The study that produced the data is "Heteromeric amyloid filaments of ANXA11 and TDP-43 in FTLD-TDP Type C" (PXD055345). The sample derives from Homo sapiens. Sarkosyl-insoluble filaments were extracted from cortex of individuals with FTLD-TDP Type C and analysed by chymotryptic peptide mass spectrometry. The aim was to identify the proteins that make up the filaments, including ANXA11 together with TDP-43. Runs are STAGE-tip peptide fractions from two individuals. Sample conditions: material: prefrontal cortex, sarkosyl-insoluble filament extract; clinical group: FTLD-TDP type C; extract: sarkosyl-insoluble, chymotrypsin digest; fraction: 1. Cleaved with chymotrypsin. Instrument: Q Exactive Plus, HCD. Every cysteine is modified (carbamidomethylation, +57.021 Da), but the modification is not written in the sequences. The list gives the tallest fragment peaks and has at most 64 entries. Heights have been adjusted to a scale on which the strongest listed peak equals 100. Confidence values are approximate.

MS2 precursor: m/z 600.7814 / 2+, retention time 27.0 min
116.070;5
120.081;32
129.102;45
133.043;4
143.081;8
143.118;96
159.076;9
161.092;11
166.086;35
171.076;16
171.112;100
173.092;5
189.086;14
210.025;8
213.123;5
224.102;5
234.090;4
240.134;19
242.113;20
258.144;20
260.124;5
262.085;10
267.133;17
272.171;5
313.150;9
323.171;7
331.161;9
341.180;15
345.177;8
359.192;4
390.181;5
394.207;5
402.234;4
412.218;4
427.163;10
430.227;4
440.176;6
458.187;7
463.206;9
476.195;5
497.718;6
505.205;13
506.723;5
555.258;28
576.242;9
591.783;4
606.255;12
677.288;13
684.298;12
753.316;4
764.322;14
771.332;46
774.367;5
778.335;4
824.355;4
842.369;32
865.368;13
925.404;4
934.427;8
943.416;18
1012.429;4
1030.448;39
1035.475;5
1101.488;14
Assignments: immonium F = 120.081 | immonium C(cam) = 133.043 | a2 = 143.118 | internal-AS = 159.076 | internal-ST-CO = 161.092 | y1 = 166.086 | internal-ST-H2O = 171.076 | b2 = 171.112 | internal-TA = 173.092 | internal-ST = 189.086 | internal-CT-CO = 234.090 | b3-H2O = 240.134 | internal-AST-H2O = 242.113 | b3 = 258.144 | internal-AST = 260.124 | internal-CT = 262.085 | y2 = 267.133 | internal-ASTA = 331.161 | b4-H2O = 341.180 | internal-SEK = 345.177 | b4 = 359.192 | internal-KCT = 390.181 | a5 = 402.234 | b5-H2O = 412.218 | y3 = 427.163 | b5 = 430.227 | y8-H2O(2+) = 463.206 | internal-SEKC = 505.205 | y9-H2O(2+) = 506.723 | y4 = 555.258 | y5 = 684.298 | y6-H2O = 753.316 | y6 = 771.332 | y7-H2O = 824.355 | y7 = 842.369 | y8-H2O = 925.404 | b9 = 934.427 | y8 = 943.416 | y9-H2O = 1012.429 | y9 = 1030.448 | b10 = 1035.475 | y10 = 1101.488
Plausible peptides:
- VASTASEKCTF (confidence 99%)
Modified residues: only the fixed ones
Share of listed intensity explained: 78%
Cleavages seen: 10 of 10
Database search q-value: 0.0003
Source protein: Syntaxin-binding protein 6 (STXBP6, Q8NFX7)
Protein positions: 112-122
Precursor neutral mass: 1199.548 Da
Stretches of unproven order: none